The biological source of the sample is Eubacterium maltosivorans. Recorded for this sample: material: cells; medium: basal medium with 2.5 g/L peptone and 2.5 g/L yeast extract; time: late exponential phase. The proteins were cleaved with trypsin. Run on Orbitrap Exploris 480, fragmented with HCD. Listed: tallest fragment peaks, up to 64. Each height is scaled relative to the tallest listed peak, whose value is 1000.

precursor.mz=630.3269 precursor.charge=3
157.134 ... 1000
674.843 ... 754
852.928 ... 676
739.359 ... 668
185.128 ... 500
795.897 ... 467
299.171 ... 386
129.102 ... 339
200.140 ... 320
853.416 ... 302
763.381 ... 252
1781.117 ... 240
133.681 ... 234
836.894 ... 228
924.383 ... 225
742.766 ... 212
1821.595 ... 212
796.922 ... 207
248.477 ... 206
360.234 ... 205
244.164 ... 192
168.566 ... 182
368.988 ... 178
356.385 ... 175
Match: ALNLETGEEVKEMVQAK
Match confidence: 90%
Lower-ranked matches: nothing close
Mods: none | Molecular formula: C80H137N21O29S | Theoretical neutral mass: 1887.9612 Da | Mass error: -1.2 ppm | Matched intensity: 59% | Bonds covered: 4 of 16 | Species: Eubacterium maltosivorans | Measured neutral mass: 1887.959 Da | Residues whose order the peaks leave open: A1-L2, T6-K17
Marked peaks:
674.843  y12^2
739.359  y13^2
852.928  y15^2
185.128  b2
299.171  b3
129.102  y1-H2O
200.140  y2-H2O
763.381  b14-H2O^2
157.134  a2